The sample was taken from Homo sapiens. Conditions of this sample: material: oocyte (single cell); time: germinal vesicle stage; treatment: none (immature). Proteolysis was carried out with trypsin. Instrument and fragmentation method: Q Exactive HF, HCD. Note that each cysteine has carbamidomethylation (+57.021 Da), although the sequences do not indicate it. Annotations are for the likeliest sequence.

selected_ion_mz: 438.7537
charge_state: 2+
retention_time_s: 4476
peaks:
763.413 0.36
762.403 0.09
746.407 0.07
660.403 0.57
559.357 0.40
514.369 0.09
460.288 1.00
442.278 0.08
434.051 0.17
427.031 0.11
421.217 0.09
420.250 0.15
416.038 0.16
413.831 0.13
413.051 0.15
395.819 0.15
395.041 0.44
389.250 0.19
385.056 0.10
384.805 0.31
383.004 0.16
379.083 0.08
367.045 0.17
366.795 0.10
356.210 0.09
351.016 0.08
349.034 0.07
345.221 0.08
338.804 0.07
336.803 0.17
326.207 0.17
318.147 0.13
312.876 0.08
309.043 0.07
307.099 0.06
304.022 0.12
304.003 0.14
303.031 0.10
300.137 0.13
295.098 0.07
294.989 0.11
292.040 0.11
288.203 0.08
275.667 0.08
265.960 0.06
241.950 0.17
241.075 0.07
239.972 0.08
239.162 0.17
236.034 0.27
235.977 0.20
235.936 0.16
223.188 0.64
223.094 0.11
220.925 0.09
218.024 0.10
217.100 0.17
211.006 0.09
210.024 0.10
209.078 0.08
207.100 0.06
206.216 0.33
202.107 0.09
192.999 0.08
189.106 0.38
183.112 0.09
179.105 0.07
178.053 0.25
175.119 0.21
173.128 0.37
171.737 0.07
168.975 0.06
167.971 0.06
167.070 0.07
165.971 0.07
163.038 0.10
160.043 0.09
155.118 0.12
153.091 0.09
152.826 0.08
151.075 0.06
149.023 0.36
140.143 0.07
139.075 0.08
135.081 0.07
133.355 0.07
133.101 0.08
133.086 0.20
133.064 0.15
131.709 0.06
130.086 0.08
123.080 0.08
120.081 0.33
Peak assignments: {"175.119": "y_1 +R", "288.203": "y_2 +L", "389.250": "y_3 +T", "460.288": "y_4 +A", "559.357": "y_5 +V", "318.147": "b_3 +M(+15.99)AV", "442.278": "y_4-18", "300.137": "b_3-18"}
Proposed sequence: M(+15.99)AVVATLR
Confidence in the match: 99%
Chemical formula: C37H69N11O11S | Calculated mass: 875.4899 Da | Error: +3.4 ppm | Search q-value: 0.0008 | Source protein: Zinc finger protein 587B (ZNF587B, E7ETH6) | Species: Homo sapiens